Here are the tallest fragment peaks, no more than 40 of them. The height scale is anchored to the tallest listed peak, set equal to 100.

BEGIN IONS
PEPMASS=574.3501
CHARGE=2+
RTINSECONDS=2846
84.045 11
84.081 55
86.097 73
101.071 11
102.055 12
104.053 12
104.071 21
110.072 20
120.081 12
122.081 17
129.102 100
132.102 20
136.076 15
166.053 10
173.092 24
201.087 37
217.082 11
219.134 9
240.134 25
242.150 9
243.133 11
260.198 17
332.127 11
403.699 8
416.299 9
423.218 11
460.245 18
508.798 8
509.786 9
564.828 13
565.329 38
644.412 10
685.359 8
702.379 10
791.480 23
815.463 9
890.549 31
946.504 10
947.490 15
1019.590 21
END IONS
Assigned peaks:
84.05	immonium E-H2O
84.08	immonium K-NH3
86.10	immonium L/I
102.06	immonium E
120.08	immonium F
132.10	y1
240.13	b2-H2O
260.20	y2
416.30	y3
508.80	b8 2+
644.41	y5
791.48	y6
890.55	y7
1019.59	y8
Proposed peptide: KEVFLDRKL, fairly high, 90%
Modifications: none; Calculated monoisotopic mass: 1146.6761 Da; Error: +8.3 ppm; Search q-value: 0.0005; Protein: Ubiquitin carboxyl-terminal hydrolase 33 (USP33, Q8TEY7); Location: 119-127; Observed mass: 1146.686 Da; Stretches of unproven order: L5-D6

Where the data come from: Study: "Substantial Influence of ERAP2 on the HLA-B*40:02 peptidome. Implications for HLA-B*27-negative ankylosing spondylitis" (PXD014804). Material from Homo sapiens was analysed. The workflow contained no protease digestion step. The fragmentation method was HCD, and the measurements were made on Q Exactive.